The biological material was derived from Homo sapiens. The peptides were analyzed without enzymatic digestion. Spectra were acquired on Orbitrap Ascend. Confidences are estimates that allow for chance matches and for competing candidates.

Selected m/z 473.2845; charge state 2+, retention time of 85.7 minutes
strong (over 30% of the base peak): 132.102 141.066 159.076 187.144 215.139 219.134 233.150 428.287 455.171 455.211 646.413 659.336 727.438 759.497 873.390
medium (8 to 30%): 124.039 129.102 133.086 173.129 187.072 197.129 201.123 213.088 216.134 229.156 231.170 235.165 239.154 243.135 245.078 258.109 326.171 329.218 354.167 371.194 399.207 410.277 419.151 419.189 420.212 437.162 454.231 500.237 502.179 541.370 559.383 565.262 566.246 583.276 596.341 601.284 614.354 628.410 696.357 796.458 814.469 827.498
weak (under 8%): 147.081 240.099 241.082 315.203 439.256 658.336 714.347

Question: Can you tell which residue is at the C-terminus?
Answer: Leucine or isoleucine (L/I).

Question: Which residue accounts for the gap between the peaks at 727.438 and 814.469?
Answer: The observed gap, 87.031, agrees with the residue mass of serine (S), 87.032.

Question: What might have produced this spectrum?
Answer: GELSKVLSI, probability 99%

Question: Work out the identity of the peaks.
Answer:
| m/z | ion |
|---|---|
| 132.102 | y1 |
| 219.134 | y2 |
| 559.383 | y5 |
| 646.413 | y6 |
| 759.497 | y7 |
| 187.072 | b2 |
| 614.354 | b6 |
| 727.438 | b7 |
| 814.469 | b8 |
| 201.123 | y2-H2O |
| 541.370 | y5-H2O |
| 628.410 | y6-H2O |
| 596.341 | b6-H2O |
| 796.458 | b8-H2O |
| 159.076 | a2 |
| 315.203 | SKV internal |
| 329.218 | LSK internal |
| 428.287 | LSKV internal |

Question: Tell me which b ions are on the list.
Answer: b2, b6, b7 and b8.